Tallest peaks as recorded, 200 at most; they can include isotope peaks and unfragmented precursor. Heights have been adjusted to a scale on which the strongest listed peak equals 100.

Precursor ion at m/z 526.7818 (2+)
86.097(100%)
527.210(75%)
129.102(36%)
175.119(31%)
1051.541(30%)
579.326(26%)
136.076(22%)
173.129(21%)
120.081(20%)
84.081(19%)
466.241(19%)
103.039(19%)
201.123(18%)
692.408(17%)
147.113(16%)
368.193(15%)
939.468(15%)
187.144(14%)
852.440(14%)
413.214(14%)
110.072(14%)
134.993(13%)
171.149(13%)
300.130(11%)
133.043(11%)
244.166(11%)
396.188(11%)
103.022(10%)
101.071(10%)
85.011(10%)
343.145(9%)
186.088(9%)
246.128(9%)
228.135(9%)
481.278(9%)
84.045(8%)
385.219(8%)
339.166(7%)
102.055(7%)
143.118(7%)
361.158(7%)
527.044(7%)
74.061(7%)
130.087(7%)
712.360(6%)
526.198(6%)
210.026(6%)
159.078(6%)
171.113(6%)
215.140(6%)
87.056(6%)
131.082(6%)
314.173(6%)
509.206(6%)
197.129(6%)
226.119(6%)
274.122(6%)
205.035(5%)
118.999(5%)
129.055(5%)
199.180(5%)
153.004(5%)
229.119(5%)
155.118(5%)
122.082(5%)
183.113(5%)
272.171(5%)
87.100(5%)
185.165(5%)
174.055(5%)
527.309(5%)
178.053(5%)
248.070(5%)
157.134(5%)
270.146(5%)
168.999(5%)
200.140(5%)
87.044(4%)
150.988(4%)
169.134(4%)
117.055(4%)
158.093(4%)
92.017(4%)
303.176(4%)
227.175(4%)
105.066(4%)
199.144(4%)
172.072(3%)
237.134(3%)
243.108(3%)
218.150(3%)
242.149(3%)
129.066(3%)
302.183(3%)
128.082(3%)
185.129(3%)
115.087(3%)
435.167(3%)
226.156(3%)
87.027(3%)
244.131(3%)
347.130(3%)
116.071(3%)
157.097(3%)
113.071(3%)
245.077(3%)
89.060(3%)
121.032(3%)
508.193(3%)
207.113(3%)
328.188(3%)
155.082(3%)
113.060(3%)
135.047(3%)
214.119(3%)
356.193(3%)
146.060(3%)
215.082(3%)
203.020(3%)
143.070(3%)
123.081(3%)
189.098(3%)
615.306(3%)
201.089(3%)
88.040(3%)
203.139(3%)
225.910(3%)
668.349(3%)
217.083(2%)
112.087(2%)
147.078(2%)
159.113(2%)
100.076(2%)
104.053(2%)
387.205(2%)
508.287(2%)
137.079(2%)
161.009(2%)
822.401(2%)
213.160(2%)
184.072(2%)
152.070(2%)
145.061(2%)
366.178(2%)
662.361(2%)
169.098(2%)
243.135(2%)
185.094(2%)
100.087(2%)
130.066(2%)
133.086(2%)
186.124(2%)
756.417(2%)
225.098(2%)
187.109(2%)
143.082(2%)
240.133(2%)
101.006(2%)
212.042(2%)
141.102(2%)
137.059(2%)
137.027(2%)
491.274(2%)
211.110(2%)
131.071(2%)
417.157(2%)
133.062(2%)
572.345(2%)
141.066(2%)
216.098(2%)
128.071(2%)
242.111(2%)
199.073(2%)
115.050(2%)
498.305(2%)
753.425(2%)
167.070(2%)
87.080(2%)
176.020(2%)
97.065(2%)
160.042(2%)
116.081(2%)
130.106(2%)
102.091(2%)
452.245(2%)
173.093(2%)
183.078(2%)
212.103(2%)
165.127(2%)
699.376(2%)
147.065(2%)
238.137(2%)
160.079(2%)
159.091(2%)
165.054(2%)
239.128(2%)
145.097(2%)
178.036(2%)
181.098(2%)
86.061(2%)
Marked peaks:
175.119  y1
303.176  y2
466.241  y3
579.326  y4
692.408  y5
852.440  y6
939.468  y7
201.123  b2
361.158  b3
158.093  y1-NH3
183.113  b2-H2O
343.145  b3-H2O
173.129  a2
387.205  int(C(+57.02)LL)
84.045  imm Q-NH3
86.097  imm L/I
101.071  imm Q
112.087  imm R-NH3
133.043  imm C(cam)
136.076  imm Y
137.079  imm Y isotope
Best match: LSC(+57.02)LLYQR (confidence 0.99)
Mods: carbamidomethylation on C3
Chemical formula: C46H77N13O13S
Matched intensity: 28%
Bonds covered: 7 of 7
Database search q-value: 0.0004
Protein: Thymidylate synthase (CDC21, P06785)
Measured neutral mass: 1051.549 Da
Stretches of unproven order: none

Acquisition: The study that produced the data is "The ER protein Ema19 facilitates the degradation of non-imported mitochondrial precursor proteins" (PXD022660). The study covers Chlamydomonas reinhardtii and Saccharomyces cerevisiae. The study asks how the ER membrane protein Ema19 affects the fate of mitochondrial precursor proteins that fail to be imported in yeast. The proteins had been digested by trypsin. MS instrument: Q Exactive HF. Charge deconvolution was applied to those fragments whose charge was readable.